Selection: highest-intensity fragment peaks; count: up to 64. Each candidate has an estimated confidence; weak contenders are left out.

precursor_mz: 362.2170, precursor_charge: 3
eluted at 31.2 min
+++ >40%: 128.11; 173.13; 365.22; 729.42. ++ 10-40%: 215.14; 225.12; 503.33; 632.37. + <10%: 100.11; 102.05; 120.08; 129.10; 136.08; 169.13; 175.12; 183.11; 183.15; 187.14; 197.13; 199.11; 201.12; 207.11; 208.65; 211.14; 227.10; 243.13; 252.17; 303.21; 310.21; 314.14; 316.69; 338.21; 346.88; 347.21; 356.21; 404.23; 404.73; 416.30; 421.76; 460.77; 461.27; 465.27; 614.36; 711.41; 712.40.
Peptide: [+42.0106]-ISLPESLKR
Match probability: 99%
Molecular formula: C48H85N13O15
Backbone bonds with an ion: 8 of 8
Organism: Homo sapiens
Assigned peaks: 102.05 Imm-E, 128.11 a1, 173.13 int. SL-CO, 175.12 y1, 183.11 int. SL-H2O, 183.15 int. LP-CO, 199.11 int. PE-CO, 201.12 int. SL, 208.65 y3++, 211.14 int. LP, 215.14 a2, 225.12 b2-H2O, 227.10 int. PE, 243.13 b2, 252.17 y4++, 303.21 y2, 314.14 int. PES, 316.69 y5++, 338.21 b3-H2O, 365.22 y6++, 416.30 y3, 421.76 y7++, 465.27 y8++, 503.33 y4, 614.36 y5-H2O, 632.37 y5, 711.41 y6-H2O, 712.40 y6-NH3, 729.42 y6

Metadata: The material is from Homo sapiens. Protease for the digest: trypsin. Fragmentation type: HCD.